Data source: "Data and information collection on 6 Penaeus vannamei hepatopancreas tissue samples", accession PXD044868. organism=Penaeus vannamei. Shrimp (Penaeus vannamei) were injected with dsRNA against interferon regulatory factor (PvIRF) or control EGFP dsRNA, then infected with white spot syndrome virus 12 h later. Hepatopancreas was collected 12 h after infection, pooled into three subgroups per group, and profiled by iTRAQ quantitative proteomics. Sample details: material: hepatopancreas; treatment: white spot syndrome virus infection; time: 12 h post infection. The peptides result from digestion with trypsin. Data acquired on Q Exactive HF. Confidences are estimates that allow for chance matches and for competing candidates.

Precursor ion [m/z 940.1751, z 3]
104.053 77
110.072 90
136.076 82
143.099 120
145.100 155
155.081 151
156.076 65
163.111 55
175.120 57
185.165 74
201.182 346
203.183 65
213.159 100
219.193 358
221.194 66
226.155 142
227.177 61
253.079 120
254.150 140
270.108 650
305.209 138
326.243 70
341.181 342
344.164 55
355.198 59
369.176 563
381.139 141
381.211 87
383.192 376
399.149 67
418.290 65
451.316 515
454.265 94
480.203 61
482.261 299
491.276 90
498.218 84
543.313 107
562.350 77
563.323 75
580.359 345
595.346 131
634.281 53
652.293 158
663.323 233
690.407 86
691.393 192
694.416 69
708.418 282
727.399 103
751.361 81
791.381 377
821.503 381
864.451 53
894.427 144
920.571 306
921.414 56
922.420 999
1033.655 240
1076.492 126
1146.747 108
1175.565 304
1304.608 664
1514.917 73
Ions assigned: 451.316: y1, 580.359: y2, 708.418: y3, 821.503: y4, 920.571: y5, 1033.655: y6, 1146.747: y7, 1514.917: y11, 491.276: b2, 663.323: b4, 791.381: b5, 922.420: b6, 1076.492: b8, 1175.565: b9, 1304.608: b10, 562.350: y2-H2O, 690.407: y3-H2O, 691.393: y3-NH3, 894.427: a6, 155.081: int. PG, 185.165: int. VI-CO, 213.159: int. VI, 227.177: int. II, 254.150: int. PGV, 270.108: int. PGD, 326.243: int. VII, 369.176: int. PGDV, 383.192: int. PGVE, 399.149: int. EPGD, 482.261: int. PGDVI, 595.346: int. PGDVII, 104.053: imm(M)
Sequence: [+304.2054]-GEGDQMPGVEPGDVIIVLQEK[+304.2054] - high, 99%
Modified residues: an iTRAQ 8-plex tag on the N-terminus and an iTRAQ 8-plex tag on K21
Calculated monoisotopic mass: 2817.5044 Da
Precursor mass error: -0.3 ppm
Intensity explained: 70%
Bond coverage: 14 of 20
Protein match: Chaperone DnaJ C-terminal domain-containing protein (C7M84_014857, A0A3R7LXF1)
Residues: 11-31
Measured neutral mass: 2817.503 Da
Order not shown by the fragments: G1-E2, G3-D4, P7-G8, P11-V14